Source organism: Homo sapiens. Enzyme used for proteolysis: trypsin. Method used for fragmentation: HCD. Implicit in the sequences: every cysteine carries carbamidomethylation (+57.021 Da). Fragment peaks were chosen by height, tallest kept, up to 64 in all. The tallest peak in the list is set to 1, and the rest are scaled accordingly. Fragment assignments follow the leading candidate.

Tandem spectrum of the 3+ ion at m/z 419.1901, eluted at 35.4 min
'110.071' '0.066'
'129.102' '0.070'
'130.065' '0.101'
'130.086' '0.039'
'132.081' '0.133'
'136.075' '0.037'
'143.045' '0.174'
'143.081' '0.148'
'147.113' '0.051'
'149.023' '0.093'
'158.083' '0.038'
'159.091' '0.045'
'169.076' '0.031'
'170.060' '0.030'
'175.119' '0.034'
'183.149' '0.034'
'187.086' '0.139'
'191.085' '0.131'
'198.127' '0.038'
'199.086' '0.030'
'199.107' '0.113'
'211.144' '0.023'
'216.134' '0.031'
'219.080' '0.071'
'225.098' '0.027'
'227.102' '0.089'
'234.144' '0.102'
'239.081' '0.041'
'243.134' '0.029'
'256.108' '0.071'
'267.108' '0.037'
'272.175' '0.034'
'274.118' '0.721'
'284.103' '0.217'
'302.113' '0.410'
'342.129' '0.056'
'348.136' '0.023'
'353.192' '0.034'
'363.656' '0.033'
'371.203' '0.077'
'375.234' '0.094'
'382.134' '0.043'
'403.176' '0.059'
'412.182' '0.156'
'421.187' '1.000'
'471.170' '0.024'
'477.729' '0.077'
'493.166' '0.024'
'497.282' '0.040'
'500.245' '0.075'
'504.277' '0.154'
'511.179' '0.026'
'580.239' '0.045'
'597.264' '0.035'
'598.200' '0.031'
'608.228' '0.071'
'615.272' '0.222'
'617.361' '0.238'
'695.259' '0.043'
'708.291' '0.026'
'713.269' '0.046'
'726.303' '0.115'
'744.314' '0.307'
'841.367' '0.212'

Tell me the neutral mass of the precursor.
The calculation (m/z − 1.00728) × 3 returns 1254.548 Da.

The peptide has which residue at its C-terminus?
K (lysine).

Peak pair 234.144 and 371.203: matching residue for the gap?
The gap equals 137.059 and corresponds to histidine (H), which has a residue mass of 137.059.

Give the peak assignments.
147.113,y1 +K
234.144,y2 +S
371.203,y3 +H
500.245,y4 +E
615.272,y5 +D
744.314,y6 +E
841.367,y7 +P
421.187,y7^2
477.729,y8^2 +L
302.113,b2 +DW
129.102,y1-18
130.086,y1-17
216.134,y2-18
353.192,y3-18
597.264,y5-18
726.303,y6-18
363.656,y6-18^2
412.182,y7-18^2
284.103,b2-18
274.118,a2
183.149,internal LP-28
199.107,internal PE-28
211.144,internal LP
225.098,internal HS
227.102,internal PE
267.108,internal EH
342.129,internal PED
382.134,internal DEH
471.170,internal PEDE
511.179,internal EDEH
608.228,internal PEDEH
695.259,internal PEDEHS
110.071,imm. H
159.091,imm. W

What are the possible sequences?
DWLPEDEHSK
Match confidence: 99%
Alternatives: none